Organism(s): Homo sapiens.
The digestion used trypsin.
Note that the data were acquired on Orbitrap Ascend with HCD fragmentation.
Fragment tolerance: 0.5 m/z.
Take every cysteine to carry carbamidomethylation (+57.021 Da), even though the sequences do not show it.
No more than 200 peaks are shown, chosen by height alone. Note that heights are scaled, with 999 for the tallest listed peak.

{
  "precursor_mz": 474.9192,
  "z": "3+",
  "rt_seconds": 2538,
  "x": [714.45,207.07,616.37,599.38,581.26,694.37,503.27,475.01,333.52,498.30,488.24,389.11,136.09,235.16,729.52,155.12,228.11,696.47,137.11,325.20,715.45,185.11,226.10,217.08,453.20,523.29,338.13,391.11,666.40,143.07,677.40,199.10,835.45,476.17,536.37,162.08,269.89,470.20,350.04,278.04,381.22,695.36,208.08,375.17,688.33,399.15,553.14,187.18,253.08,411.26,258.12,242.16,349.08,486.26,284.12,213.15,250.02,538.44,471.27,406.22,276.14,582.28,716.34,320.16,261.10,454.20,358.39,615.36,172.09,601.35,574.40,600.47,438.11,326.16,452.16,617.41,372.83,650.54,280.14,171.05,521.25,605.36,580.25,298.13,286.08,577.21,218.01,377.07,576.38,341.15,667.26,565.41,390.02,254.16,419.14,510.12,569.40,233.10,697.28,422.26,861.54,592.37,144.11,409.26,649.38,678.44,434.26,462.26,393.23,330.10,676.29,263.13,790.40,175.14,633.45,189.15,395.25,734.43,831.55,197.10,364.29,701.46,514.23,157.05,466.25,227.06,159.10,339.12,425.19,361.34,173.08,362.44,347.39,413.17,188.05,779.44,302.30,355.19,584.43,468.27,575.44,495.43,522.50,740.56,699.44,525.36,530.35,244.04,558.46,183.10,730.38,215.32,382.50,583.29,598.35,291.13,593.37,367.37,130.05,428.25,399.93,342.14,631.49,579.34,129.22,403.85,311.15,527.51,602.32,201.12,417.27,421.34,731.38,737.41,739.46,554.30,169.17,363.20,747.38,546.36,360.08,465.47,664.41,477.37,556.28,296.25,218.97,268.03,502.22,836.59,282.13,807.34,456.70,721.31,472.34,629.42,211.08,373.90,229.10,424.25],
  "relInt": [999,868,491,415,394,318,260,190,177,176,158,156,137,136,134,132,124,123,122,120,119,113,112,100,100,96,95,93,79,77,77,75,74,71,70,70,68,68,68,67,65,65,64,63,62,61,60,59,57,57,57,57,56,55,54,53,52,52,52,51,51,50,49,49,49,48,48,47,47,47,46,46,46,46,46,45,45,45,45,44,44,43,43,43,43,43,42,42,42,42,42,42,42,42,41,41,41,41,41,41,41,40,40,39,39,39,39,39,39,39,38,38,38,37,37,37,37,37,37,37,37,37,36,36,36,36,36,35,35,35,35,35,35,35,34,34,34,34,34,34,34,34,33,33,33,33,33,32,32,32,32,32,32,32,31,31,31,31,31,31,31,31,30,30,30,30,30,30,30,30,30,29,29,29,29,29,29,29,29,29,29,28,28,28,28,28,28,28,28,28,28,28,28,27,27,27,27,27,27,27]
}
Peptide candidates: {"AEHDQLLLNYAK[Label:13C(6)15N(2)]": 0.99}
Theoretical neutral mass: 1421.7394 Da; Precursor error: -2.6 ppm; Explained intensity: 22%; Bonds covered: 10 of 11; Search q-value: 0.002; Protein match: Lamin-B1 (LMNB1, P20700); Position in protein: 112-123
Ions assigned: 155.12 -> y1, 226.10 -> y2, 389.11 -> y3, 503.27 -> y4, 616.37 -> y5, 729.52 -> y6, 201.12 -> b2, 338.13 -> b3, 453.20 -> b4, 581.26 -> b5, 694.37 -> b6, 599.38 -> b10++, 136.09 -> immonium Y, 390.02 -> y3 M+1, 582.28 -> b5 M+1, 617.41 -> y5 M+1, 695.36 -> b6 M+1, 730.38 -> y6 M+1